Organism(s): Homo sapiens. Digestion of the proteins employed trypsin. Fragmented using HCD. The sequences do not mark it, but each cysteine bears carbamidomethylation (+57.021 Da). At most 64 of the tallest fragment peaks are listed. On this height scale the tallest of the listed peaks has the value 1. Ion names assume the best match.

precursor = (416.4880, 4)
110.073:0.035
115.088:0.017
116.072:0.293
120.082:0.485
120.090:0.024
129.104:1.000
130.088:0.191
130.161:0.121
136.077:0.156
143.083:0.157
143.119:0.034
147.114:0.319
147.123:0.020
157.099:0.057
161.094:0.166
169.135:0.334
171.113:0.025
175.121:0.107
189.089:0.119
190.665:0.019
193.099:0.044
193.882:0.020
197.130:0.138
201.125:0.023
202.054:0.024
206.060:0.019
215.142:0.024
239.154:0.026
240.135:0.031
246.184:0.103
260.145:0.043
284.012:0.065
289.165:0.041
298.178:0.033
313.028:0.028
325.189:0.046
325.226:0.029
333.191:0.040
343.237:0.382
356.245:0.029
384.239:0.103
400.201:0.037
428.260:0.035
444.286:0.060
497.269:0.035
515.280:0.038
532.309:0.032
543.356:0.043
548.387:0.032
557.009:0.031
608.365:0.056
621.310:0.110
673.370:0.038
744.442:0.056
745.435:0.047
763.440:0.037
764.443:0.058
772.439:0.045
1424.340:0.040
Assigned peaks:
* 147.114 = y1
* 246.184 = y2
* 343.237 = y3
* 444.286 = y4
* 543.356 = y5
* 763.440 = y7
* 129.104 = y1-18
* 130.088 = y1-17
* 325.226 = y3-18
* 745.435 = y7-18
* 298.178 = internal VTP
* 136.077 = immonium Y
Putative peptide: SVDWRKKGYVTPVK
Estimated probability: 90%
Modifications: none
Formula: C77H123N21O20
Theoretical neutral mass: 1661.9253 Da